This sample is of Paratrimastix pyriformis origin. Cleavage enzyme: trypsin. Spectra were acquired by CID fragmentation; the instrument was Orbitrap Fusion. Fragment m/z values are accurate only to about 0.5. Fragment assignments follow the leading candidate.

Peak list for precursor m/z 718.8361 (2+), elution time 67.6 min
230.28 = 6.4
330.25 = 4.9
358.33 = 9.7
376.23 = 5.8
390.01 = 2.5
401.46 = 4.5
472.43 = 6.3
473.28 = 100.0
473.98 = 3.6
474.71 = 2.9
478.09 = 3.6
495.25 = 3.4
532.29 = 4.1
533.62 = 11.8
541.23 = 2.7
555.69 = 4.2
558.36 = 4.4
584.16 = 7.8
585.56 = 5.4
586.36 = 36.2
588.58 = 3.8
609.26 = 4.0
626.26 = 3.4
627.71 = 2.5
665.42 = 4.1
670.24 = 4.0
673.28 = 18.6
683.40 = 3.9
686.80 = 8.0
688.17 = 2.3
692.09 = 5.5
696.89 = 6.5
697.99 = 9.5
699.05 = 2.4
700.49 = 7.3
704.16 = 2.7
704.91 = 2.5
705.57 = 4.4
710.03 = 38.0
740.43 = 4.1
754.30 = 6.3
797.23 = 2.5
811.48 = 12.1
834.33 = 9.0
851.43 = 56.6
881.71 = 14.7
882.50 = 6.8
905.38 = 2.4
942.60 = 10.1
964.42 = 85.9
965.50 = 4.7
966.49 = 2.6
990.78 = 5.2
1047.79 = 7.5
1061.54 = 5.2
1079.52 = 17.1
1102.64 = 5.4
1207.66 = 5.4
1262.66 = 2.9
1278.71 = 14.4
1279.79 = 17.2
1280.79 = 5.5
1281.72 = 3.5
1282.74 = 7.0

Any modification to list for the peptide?
Yes, modified as follows: a TMT 6/10/11-plex tag on the N-terminus, carbamidomethylation on C8 and carbamidomethylation on C9.

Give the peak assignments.
  495.25 y3
  626.26 y4
  754.30 y6
  851.43 y7
  964.42 y8
  1079.52 y9
  358.33 b1
  473.28 b2
  586.36 b3
  683.40 b4
  740.43 b5
  811.48 b6
  942.60 b7
  1102.64 b8
  1262.66 b9
  478.09 y3-NH3
  609.26 y4-NH3
  834.33 y7-NH3
  1061.54 y9-H2O
  665.42 b4-H2O
  330.25 a1
  558.36 a3
  710.03 parent-H2O 2+
  965.50 y8 isotope

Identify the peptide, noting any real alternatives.
[TMT6plex]-QDLPGAMC[Carbamidomethyl]C[Carbamidomethyl]R
Estimated probability: 99%
Other candidates: nothing close

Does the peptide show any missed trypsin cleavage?
The peptide contains none.